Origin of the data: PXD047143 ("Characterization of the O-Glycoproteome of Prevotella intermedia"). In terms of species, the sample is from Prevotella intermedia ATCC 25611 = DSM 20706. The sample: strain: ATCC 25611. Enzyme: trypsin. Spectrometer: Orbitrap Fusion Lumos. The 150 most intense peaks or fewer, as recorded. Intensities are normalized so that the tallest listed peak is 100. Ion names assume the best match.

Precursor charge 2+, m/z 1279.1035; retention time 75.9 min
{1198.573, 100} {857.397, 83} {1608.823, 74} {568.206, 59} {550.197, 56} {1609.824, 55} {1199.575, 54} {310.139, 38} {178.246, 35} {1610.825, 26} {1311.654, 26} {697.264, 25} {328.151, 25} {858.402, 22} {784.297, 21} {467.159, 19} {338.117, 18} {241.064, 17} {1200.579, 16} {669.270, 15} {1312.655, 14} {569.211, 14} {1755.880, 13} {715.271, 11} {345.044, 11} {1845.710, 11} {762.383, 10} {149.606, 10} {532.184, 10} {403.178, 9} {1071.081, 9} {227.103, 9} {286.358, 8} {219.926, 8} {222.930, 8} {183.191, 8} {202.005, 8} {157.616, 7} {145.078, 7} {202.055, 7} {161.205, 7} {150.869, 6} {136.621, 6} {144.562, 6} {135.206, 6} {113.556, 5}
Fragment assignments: 227.10 = PE internal, 241.06 = b2, 310.14 = PET-H2O internal, 328.15 = PET internal, 338.12 = b3, 467.16 = b4, 550.20 = b5-H2O, 568.21 = b5, 569.21 = b5 isotope, 697.26 = b6-H2O, 715.27 = b6, 784.30 = b7-H2O, 857.40 = y7, 858.40 = y7 isotope, 1198.57 = y10, 1199.58 = y10 isotope, 1200.58 = y10 2nd isotope, 1311.65 = y11, 1312.66 = y11 isotope, 1608.82 = y14, 1609.82 = y14 isotope, 1610.83 = y14 2nd isotope, 1755.88 = y15
Peptide matches:
1) C[+39.9949]PPETFSFPSLLPMIPGMYAYR (0.40)
Measured neutral mass: 2556.192 Da